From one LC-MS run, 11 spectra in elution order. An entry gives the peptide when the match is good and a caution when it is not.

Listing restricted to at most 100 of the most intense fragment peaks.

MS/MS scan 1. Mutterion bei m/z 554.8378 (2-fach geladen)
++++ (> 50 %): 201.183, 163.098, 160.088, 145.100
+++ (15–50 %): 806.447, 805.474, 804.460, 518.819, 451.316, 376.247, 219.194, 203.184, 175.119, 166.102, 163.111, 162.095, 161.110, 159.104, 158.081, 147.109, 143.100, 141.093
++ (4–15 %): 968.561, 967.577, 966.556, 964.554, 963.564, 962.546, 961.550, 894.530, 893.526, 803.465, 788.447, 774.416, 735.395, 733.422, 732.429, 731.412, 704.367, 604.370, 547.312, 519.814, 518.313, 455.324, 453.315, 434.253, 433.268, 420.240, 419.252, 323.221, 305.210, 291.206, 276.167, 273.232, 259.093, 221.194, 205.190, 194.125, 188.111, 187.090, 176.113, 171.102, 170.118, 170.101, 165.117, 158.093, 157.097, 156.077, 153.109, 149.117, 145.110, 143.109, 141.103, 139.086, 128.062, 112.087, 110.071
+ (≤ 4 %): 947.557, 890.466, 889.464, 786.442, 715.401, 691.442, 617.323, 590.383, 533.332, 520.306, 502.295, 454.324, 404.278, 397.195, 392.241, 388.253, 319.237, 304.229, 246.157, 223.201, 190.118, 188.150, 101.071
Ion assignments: nothing assigned
Putative peptide: unidentified
Measured neutral mass: 1107.661 Da

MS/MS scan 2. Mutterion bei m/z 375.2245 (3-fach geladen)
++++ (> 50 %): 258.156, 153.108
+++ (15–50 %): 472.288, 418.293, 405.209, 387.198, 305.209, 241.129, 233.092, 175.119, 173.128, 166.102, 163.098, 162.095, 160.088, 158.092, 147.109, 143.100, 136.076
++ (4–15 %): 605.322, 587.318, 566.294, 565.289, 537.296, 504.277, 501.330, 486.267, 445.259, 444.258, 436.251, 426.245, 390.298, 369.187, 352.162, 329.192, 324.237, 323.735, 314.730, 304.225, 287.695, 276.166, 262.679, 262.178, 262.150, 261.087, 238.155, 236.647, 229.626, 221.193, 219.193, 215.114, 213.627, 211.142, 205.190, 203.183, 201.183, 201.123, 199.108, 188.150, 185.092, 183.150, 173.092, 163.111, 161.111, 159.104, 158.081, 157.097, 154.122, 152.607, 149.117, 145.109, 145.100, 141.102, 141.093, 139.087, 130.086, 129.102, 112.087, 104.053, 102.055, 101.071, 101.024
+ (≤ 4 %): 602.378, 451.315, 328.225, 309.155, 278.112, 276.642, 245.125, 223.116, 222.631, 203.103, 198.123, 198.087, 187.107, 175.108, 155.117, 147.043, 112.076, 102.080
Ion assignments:
175.119	y1
276.166	y2
405.209	y3
504.277	y4
605.322	y5
418.293	b1
158.092	y1-NH3
258.156	y2-H2O
387.198	y3-H2O
486.267	y4-H2O
587.318	y5-H2O
501.330	b2-H2O
602.378	b3-H2O
390.298	a1
102.055	imm(E)
112.087	imm(R-NH3)
Putative peptide: [+304.2054]-LTTVETR
Est. probability: 95%
Precursor error: -3.1 ppm
Share of listed intensity explained: 25%
Measured neutral mass: 1122.652 Da

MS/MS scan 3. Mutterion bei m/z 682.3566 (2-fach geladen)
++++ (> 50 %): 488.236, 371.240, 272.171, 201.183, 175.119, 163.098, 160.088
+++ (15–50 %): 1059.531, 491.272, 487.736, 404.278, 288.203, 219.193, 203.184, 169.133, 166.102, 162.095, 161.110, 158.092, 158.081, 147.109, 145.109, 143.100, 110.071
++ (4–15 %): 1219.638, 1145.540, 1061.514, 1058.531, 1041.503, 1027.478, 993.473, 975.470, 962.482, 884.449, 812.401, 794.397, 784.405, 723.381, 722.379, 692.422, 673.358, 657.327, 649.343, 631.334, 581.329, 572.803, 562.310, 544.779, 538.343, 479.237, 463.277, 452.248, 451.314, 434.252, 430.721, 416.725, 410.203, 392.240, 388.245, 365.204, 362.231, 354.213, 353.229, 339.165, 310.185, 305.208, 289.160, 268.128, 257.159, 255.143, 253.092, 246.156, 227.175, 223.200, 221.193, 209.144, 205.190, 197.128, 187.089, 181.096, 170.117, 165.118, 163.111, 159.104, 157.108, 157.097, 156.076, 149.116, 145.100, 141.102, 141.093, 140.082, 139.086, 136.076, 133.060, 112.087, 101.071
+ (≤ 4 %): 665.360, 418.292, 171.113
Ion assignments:
175.119	y1
288.203	y2
362.231	b1
491.272	b2
562.310	b3
649.343	b4
812.401	b5
975.470	b6
157.108	y1-H2O
158.092	y1-NH3
371.240	y3-H2O
784.405	y6-H2O
631.334	b4-H2O
794.397	b5-H2O
463.277	a2
673.358	precursor-H2O^2
112.087	imm(R-NH3)
136.076	imm(Y)
305.208	tag ion
Putative peptide: [+304.2054]-GEASYYTLR
Est. probability: 99%
Precursor error: -7.3 ppm
Share of listed intensity explained: 25%
Measured neutral mass: 1362.699 Da

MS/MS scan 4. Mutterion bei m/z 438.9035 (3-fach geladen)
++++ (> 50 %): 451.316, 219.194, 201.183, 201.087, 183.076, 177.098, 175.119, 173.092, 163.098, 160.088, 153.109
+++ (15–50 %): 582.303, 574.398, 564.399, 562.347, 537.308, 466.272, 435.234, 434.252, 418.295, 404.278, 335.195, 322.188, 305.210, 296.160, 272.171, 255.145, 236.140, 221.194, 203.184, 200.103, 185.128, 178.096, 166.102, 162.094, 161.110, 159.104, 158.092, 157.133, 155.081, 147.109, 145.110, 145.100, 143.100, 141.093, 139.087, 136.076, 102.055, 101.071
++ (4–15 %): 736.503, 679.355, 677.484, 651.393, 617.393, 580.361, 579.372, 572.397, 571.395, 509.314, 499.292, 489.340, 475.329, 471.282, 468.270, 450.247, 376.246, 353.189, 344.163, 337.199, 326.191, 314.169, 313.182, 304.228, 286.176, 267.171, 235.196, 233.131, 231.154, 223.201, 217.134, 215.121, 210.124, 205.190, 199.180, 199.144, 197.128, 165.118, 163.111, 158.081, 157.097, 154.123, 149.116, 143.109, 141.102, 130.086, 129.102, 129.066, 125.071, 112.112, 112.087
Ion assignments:
175.119	y1
272.171	y2
435.234	y3
582.303	y4
679.355	y5
434.252	b1
158.092	y1-NH3
255.145	y2-NH3
102.055	imm(E)
112.087	imm(R-NH3)
136.076	imm(Y)
305.210	tag ion
Putative peptide: [+304.2054]-ETTPFYPR
Est. probability: 90%
Precursor error: -2.7 ppm
Share of listed intensity explained: 16%
Measured neutral mass: 1313.689 Da

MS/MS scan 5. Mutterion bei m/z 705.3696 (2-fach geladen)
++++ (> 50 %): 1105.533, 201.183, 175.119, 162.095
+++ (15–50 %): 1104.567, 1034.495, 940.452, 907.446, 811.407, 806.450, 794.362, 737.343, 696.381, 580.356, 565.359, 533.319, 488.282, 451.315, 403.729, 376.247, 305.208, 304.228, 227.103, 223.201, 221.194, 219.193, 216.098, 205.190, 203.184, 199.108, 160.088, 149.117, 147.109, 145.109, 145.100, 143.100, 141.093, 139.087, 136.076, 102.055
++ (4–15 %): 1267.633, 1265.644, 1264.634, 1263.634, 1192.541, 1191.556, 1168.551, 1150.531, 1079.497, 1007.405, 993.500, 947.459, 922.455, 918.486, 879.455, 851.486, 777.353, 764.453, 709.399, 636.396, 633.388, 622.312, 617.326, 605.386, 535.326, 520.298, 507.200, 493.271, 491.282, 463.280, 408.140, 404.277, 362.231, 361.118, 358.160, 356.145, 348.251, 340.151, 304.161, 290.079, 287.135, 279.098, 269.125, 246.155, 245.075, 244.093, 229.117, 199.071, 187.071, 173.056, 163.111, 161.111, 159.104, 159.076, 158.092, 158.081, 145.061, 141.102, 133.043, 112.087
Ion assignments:
175.119	y1
304.161	y2
1034.495	y8
376.247	b1
491.282	b2
993.500	b6
158.092	y1-NH3
287.135	y2-NH3
348.251	a1
463.280	a2
102.055	imm(E)
112.087	imm(R-NH3)
Putative peptide: [+304.2054]-ADLNM[+15.9949]QLER
Est. probability: 55%
Measured neutral mass: 1408.725 Da

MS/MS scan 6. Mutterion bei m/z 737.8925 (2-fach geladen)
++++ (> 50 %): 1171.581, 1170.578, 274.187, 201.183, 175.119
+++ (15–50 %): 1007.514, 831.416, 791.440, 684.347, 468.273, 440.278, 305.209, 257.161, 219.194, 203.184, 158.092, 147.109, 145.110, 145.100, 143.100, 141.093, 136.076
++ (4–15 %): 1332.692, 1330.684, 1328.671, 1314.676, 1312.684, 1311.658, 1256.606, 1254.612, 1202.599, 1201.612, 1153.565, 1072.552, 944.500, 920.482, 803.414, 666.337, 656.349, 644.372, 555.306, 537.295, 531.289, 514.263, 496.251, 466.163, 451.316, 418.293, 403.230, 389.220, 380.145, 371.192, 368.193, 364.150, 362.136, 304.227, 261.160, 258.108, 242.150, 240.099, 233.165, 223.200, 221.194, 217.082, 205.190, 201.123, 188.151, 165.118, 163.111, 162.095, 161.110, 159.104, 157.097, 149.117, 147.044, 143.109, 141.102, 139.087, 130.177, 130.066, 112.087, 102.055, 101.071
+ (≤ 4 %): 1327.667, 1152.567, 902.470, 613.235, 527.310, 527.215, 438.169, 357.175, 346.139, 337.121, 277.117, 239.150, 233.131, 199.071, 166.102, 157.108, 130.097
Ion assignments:
175.119	y1
274.187	y2
403.230	y3
531.289	y4
644.372	y5
791.440	y6
920.482	y7
1007.514	y8
468.273	b1
555.306	b2
684.347	b3
831.416	b4
944.500	b5
1072.552	b6
1201.612	b7
157.108	y1-H2O
158.092	y1-NH3
257.161	y2-NH3
514.263	y4-NH3
902.470	y7-H2O
537.295	b2-H2O
666.337	b3-H2O
440.278	a1
527.310	a2
656.349	a3
346.139	internal SEF-H2O
357.175	internal QEV
364.150	internal SEF
371.192	internal LQE
389.220	internal FLQ
101.071	imm(Q)
102.055	imm(E)
112.087	imm(R-NH3)
136.076	imm(Y)
Putative peptide: [+304.2054]-YSEFLQEVR
Est. probability: 99%
Precursor error: -4.5 ppm
Share of listed intensity explained: 44%
Measured neutral mass: 1473.770 Da

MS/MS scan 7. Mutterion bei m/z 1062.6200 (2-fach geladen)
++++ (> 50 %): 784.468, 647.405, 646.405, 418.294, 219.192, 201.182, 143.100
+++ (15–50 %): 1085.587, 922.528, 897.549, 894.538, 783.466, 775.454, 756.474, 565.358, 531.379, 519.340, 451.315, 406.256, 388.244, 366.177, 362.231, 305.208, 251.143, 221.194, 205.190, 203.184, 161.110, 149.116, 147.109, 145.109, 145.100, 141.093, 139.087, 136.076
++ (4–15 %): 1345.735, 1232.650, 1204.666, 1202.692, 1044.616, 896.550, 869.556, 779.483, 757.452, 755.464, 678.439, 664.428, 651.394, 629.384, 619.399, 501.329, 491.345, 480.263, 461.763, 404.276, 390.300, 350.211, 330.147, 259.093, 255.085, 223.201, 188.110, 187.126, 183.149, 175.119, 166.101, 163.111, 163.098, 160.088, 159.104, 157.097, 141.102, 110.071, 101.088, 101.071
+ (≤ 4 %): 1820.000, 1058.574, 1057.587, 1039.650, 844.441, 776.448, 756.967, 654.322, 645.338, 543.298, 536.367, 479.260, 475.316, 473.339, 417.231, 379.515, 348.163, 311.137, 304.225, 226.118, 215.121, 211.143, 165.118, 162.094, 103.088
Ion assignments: nothing assigned
Putative peptide: unidentified
Measured neutral mass: 2123.225 Da

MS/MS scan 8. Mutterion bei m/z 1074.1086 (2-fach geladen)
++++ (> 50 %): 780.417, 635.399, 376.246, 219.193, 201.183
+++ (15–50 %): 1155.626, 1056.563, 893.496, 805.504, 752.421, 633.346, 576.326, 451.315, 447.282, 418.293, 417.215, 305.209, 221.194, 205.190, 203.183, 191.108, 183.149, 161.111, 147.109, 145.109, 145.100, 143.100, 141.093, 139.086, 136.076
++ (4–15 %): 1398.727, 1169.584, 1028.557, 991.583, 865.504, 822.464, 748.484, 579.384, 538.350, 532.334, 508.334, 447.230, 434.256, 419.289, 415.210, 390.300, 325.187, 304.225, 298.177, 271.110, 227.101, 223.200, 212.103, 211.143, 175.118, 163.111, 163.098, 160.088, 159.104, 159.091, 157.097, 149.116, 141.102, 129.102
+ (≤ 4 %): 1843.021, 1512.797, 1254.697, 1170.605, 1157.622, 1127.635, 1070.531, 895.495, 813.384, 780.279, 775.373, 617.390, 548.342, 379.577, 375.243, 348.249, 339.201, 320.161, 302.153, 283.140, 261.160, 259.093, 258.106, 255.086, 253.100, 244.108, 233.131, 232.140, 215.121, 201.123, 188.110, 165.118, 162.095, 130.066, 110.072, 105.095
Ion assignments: nothing assigned
Putative peptide: no confident match
Measured neutral mass: 2146.203 Da

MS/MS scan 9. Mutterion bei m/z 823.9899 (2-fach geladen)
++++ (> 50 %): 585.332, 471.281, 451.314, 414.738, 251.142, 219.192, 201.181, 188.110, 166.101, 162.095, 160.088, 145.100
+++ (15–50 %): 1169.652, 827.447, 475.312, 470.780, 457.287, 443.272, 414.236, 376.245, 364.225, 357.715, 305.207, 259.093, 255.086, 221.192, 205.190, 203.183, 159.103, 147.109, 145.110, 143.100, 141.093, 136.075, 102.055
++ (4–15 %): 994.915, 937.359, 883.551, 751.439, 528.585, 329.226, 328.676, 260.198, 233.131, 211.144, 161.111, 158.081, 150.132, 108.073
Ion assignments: nothing assigned
Putative peptide: unidentified
Measured neutral mass: 1645.965 Da

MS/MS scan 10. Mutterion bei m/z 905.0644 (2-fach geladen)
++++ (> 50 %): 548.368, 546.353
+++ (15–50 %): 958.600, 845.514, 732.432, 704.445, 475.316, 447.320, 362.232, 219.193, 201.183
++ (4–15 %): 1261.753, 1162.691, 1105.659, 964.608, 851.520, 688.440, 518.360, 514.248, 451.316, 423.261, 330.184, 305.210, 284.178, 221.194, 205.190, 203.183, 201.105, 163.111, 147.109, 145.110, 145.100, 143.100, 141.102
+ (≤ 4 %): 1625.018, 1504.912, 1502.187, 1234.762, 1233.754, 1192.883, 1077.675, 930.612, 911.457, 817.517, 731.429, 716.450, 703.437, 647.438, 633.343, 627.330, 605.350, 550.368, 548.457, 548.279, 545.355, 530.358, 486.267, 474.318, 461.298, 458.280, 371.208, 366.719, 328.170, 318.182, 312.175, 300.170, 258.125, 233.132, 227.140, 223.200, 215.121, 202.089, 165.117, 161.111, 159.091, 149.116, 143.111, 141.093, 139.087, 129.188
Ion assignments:
451.316	y1
548.368	y2
647.438	y3
851.520	y5
964.608	y6
362.232	b1
475.316	b2
546.353	b3
732.432	b4
845.514	b5
958.600	b6
1105.659	b7
1162.691	b8
1261.753	b9
530.358	y2-H2O
447.320	a2
518.360	a3
817.517	a5
1077.675	a7
1233.754	a9
258.125	internal AW
300.170	internal WL
318.182	internal IFG
371.208	internal LAW
159.091	imm(W)
305.210	tag ion
Putative peptide: [+304.2054]-GLAWLIFGVPK[+304.2054]
Est. probability: 99%
Precursor error: -1.7 ppm
Share of listed intensity explained: 63%
Measured neutral mass: 1808.114 Da

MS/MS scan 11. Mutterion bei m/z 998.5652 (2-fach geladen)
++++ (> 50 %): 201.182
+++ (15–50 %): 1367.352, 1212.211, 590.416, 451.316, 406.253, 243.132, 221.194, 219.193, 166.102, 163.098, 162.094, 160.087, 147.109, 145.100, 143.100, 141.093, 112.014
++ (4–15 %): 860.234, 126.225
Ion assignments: nothing assigned
Putative peptide: no peptide assigned
Measured neutral mass: 1995.116 Da

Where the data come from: The sample was prepared from Microcystis aeruginosa. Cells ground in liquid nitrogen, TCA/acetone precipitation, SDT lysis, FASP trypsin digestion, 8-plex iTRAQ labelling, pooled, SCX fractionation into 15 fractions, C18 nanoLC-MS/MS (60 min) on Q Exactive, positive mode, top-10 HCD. Experimental condition: strain: FACHB-905; material: cells; medium: BG-11 with varied phosphorus; time: 7 days; mixed conditions: phosphorus 5.4 mg/L (2 replicates), 0.054 mg/L (3 replicates), 0 mg/L (3 replicates); fraction: SCX fraction 5. Protease: trypsin. MS/MS on Q Exactive HF, fragmentation by HCD.